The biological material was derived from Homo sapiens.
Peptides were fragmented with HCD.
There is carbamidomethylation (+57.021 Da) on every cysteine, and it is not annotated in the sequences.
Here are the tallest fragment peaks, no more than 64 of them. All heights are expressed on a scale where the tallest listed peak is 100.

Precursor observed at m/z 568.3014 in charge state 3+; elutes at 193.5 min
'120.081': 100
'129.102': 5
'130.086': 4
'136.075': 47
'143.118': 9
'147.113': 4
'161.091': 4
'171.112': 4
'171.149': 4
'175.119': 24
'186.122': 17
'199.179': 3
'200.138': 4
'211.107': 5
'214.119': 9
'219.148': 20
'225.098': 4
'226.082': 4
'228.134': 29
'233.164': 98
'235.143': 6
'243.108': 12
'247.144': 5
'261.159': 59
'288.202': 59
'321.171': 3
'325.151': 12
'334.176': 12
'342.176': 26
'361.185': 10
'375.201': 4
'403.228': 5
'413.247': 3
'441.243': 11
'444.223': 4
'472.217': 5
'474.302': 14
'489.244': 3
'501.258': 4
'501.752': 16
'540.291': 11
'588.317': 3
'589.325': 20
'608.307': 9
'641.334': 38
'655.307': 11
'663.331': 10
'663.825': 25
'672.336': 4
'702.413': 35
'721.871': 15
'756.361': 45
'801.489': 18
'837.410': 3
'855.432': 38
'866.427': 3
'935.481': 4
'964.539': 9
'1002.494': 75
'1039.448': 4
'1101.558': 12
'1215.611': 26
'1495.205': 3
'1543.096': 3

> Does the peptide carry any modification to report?
No modifications to list.

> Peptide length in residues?
14 residues long.

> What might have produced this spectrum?
LFVQNVFVDTHDLR 99%

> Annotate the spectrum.
120.081 [imm(F)], 175.119 [y1], 186.122 [internal NV-CO], 200.138 [internal VQ-CO], 214.119 [internal NV], 219.148 [internal FV-CO], 228.134 [internal VQ], 233.164 [a2], 243.108 [internal QN], 247.144 [internal FV], 261.159 [b2], 288.202 [y2], 321.171 [y5²⁺], 342.176 [internal VQN], 361.185 [internal NVF], 375.201 [internal FVQ], 403.228 [y3], 441.243 [internal VQNV], 489.244 [internal FVQN], 501.752 [y8²⁺], 540.291 [y4], 608.307 [y10²⁺], 641.334 [y5], 663.331 [y11-H2O²⁺], 663.825 [y11-NH3²⁺], 672.336 [y11²⁺], 721.871 [y12²⁺], 756.361 [y6], 855.432 [y7], 1002.494 [y8], 1101.558 [y9], 1215.611 [y10]

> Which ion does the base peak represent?
m/z 120.081 represents imm(F), namely the immonium ion of phenylalanine.